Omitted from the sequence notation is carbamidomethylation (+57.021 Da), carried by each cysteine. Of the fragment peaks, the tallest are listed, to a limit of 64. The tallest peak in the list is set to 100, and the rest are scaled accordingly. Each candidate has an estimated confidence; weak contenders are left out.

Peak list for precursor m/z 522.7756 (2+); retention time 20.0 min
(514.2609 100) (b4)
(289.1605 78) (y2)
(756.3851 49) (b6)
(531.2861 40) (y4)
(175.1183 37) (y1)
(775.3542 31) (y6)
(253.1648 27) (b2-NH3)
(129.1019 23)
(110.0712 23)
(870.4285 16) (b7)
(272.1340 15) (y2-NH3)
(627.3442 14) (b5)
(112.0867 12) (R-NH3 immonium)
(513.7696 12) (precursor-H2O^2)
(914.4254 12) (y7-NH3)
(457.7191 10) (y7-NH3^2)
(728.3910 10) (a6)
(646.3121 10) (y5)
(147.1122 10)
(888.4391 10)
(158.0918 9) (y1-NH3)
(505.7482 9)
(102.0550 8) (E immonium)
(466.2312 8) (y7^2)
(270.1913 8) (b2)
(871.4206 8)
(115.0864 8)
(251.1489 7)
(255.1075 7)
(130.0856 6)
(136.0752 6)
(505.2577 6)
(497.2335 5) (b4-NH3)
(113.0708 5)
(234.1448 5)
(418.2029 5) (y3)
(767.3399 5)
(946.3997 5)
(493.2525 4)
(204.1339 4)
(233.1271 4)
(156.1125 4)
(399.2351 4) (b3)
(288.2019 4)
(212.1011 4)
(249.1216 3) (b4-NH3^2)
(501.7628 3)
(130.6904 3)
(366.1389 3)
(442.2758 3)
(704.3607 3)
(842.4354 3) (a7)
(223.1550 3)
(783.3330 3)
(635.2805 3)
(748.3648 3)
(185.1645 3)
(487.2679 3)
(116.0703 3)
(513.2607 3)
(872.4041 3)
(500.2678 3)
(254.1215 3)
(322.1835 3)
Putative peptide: IREDLENR
Reliability: 99%
Formula: C42H73N15O16
Calculated mass: 1043.5360 Da
Precursor error: +0.6 ppm

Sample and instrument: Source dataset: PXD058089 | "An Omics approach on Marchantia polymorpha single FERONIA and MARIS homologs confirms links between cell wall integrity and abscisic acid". Species: Marchantia polymorpha. Enzyme used for proteolysis: trypsin. The mass spectrometer used was Q Exactive Plus, with HCD as the fragmentation method.